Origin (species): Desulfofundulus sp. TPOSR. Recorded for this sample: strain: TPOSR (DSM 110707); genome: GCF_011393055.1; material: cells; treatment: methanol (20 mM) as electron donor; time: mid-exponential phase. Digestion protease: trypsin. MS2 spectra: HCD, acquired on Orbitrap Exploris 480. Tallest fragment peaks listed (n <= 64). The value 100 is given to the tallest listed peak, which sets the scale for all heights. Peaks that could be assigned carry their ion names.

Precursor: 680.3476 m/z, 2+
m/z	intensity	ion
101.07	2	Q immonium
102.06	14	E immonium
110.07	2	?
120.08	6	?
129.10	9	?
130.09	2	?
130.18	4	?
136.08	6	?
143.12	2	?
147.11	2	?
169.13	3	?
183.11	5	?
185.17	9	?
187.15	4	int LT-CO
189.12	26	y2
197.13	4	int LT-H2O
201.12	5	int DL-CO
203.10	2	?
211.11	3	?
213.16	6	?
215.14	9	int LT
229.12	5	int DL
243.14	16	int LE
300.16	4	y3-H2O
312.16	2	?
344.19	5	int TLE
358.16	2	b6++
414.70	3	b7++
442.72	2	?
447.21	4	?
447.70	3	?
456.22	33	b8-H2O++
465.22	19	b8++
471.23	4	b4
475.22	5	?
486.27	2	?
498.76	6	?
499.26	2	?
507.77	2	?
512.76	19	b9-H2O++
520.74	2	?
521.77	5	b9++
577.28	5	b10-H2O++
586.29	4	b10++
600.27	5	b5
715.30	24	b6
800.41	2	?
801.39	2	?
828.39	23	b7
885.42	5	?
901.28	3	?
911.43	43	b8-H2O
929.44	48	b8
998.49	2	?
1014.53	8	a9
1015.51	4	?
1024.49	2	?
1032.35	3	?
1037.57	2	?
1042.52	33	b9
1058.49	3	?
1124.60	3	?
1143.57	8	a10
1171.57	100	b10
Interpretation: REGQEDLTLEVA, probability 0.99
PTMs: none; Precursor mass error: +9.5 ppm; Explained intensity: 79%; Backbone bonds with an ion: 7 of 11; Observed mass: 1358.681 Da; Stretches of unproven order: R1-Q4, V11-A12